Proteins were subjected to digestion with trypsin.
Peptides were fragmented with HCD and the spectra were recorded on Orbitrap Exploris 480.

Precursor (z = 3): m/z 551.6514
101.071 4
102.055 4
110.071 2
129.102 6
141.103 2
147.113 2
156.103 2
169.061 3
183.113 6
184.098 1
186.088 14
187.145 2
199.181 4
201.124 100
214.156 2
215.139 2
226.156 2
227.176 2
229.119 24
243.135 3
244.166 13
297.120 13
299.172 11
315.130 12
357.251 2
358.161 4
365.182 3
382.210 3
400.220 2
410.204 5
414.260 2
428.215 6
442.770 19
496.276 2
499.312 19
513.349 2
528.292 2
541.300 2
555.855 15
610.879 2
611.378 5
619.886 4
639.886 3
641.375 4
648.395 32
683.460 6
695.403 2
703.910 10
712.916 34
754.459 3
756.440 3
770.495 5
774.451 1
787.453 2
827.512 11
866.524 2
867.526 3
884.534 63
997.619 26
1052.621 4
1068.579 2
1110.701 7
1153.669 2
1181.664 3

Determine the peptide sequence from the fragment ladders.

The neutral mass calculated from the precursor m/z 551.6514 and charge 3+ is 1651.932 Da.

y ladder from the C-terminus, baseline water + proton = 19.018:
y1 147.113: +128.095 = K
y2 244.166: +97.053 = P
y3 357.251: +113.085 = L/I
y4 513.349: +156.098 = R
y6 683.460: +170.111 = a gap, perhaps A + V, or G + L/I
y7 770.495: +87.035 = S
y8 827.512: +57.017 = G
y9 884.534: +57.022 = G
y10 997.619: +113.085 = L/I
y11 1110.701: +113.082 = L/I
The last y ion falls 542.24 short of MH+, which corresponds to residues left unassigned

The b series goes from the N-terminus, and its starting value is a proton (1.007):
b2 229.119: +228.112 = a gap, perhaps D + L/I, or E + V, or M + P
b3 358.161: +129.042 = E

Given the precursor mass, the b ion at 358.161 and the y ion at 1110.701 break bonds that are 185.08 apart: a gap, perhaps A + N, or G + Q

Combined: [gap 228.112]E[gap 185.08]LLGGS[gap 170.111]RLPK. These steps give only the mass of each gap. Read L as L or I.

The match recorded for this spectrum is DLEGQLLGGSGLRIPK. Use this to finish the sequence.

228.112: DL, 228.111 by calculation
185.08: GQ, 185.080 by calculation
170.111: GL, 170.106 by calculation
The whole peptide comes to 1651.926 Da, against 1651.932 measured.

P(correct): 99%
Assignments: 147.11 is y1, 244.17 is y2, 357.25 is y3, 513.35 is y4, 683.46 is y6, 770.50 is y7, 827.51 is y8, 414.26 is y8 2+, 884.53 is y9, 442.77 is y9 2+, 997.62 is y10, 499.31 is y10 2+, 1110.70 is y11, 555.86 is y11 2+, 619.89 is y12 2+, 648.40 is y13 2+, 712.92 is y14 2+, 229.12 is b2, 358.16 is b3, 129.10 is y1-H2O, 226.16 is y2-H2O, 866.52 is y9-H2O, 610.88 is y12-H2O 2+, 639.89 is y13-NH3 2+, 703.91 is y14-H2O 2+, 201.12 is a2, 186.09 is int. GQ, 199.18 is int. LL-CO, 215.14 is int. LE-CO, 227.18 is int. LL, 243.14 is int. LE, 297.12 is int. EGQ-H2O, 299.17 is int. GQL, 315.13 is int. EGQ, 428.22 is int. LEGQ, 101.07 is Imm-Q, 102.06 is Imm-E